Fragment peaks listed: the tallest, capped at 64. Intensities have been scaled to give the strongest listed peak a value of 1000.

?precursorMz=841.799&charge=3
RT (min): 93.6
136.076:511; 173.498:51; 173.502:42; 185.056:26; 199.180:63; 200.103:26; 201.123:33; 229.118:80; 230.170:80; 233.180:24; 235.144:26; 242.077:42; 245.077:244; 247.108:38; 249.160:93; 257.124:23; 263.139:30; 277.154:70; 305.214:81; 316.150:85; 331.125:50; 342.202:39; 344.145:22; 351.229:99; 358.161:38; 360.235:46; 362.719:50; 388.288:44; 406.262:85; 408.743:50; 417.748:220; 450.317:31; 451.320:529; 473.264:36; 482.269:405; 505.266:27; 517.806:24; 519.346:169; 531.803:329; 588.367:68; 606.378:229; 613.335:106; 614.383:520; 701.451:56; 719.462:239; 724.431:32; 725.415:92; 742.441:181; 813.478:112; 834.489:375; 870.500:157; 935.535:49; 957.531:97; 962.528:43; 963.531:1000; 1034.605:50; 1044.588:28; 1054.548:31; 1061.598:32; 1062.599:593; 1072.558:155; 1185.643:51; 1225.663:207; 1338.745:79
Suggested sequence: [TMTpro]-TLSLDEVYLIDSGAQYK[TMTpro]
Probability: 99%
Other candidates: none in contention
Modified residues: a TMTpro tag on the N-terminus and a TMTpro tag on K17
Backbone bonds with an ion: 16 of 16
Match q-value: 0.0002
Protein: Xaa-Pro aminopeptidase 1 (Xpnpep1, O54975)
Residues: 405-421
Protein's organism: Rattus norvegicus
Measured neutral mass: 2522.375 Da
Order not shown by the fragments: none
Marked peaks: Y immonium 136.076, AQ internal 200.103, LS internal 201.123, LD internal 229.118, VY-CO internal 235.144, DE internal 245.077, YL-CO internal 249.160, GAQ internal 257.124, VY internal 263.139, YL internal 277.154, intact tag 305.214, SLD internal 316.150, DSGA internal 331.125, LID internal 342.202, DEV internal 344.145, LDE internal 358.161, b1 406.262, y1 451.320, EVYL internal 505.266, b2 519.346, b3-H2O 588.367, b3 606.378, y2 614.383, b4-H2O 701.451, b4 719.462, y3-H2O 724.431, y3-NH3 725.415, y3 742.441, y4 813.478, b5 834.489, y5 870.500, a6 935.535, y6 957.531, b6 963.531, a7 1034.605, b7-H2O 1044.588, y7-H2O 1054.548, b7 1062.599, y7 1072.558, y8 1185.643, b8 1225.663, b9 1338.745

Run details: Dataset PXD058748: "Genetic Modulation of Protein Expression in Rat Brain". Organism(s): Rattus norvegicus. Recorded for this sample: material: whole brain. Digested with trypsin. Fragment spectra were generated by HCD and measured on Orbitrap Fusion.